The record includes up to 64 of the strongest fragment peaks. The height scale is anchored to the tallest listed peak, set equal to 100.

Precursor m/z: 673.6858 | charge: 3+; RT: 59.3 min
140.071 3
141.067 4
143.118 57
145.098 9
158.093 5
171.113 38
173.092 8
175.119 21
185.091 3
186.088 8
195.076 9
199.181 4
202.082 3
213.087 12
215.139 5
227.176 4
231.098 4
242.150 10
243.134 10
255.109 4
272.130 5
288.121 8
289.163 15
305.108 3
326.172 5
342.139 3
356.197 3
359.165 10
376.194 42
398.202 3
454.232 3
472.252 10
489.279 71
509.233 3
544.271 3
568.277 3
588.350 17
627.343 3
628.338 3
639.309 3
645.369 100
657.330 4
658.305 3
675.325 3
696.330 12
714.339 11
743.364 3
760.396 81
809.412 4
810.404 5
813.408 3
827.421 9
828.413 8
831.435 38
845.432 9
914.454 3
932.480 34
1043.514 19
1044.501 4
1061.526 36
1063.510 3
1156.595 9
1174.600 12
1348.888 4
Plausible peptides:
1) AVANSTSTLIETADGVLSNR, almost certain
PTMs: none | Elemental formula: C83H143N25O33 | Calculated mass: 2018.0280 Da | Error: +3.7 ppm | Matched intensity: 88% | Bonds covered: 15 of 19 | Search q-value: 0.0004 | Source protein: Cytoskeleton assembly control protein SLA2 (SMACR_05400, A0A8S8ZMF4) | Residues: 916-935 | Precursor neutral mass: 2018.036 Da
Marked peaks:
y6: 645.369
y7: 760.396
y4: 489.279
a2: 143.118
y3: 376.194
b2: 171.113
y8: 831.435
y10: 1061.526
y9: 932.480
y1: 175.119
y10-18: 1043.514
y5: 588.350
y2: 289.163
y11: 1174.600
internal ET-18: 213.087
b8-18: 714.339
y4-17: 472.252
y3-17: 359.165
b3: 242.150
internal IE: 243.134
b9-18: 827.421
b9: 845.432
internal TA-28: 145.098
y11-18: 1156.595
internal TA: 173.092
internal TAD: 288.121
internal AN: 186.088
b9-17: 828.413
y1-17: 158.093
internal TL: 215.139
y10-17: 1044.501
internal LI-28: 199.181
internal LI: 227.176
internal ET: 231.098
b6: 544.271
internal NS: 202.082
y7-17: 743.364
y6-17: 628.338
b4: 356.197

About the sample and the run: Sample: Sordaria macrospora. The digestion used trypsin. Spectra from Q Exactive HF, fragmentation method HCD.